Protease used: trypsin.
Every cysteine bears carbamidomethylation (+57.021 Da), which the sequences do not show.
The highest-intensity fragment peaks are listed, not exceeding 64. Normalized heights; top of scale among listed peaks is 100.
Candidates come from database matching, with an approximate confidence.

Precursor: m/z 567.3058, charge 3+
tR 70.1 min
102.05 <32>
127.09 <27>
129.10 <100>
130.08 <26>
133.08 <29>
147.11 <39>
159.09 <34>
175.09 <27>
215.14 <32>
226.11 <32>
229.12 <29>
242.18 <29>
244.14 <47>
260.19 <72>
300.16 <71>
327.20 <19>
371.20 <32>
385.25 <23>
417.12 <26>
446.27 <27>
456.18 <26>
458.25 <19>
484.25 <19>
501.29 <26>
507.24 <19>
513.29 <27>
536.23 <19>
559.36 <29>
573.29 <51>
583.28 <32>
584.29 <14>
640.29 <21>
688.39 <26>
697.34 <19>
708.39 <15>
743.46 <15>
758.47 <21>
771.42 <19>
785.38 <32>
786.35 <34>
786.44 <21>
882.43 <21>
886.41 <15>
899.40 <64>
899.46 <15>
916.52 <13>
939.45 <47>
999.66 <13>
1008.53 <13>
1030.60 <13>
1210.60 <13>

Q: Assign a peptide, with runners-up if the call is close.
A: AMVRDPDNLELWLK (99%)

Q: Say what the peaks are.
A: y1-NH3+ at 130.08 | y1+ at 147.11 | a2+ at 175.09 | y2-H2O+ at 242.18 | y2+ at 260.19 | int(VRD) at 371.20 | y3+ at 446.27 | b4+ at 458.25 | y4+ at 559.36 | b5+ at 573.29 | y5+ at 688.39 | b8+ at 899.40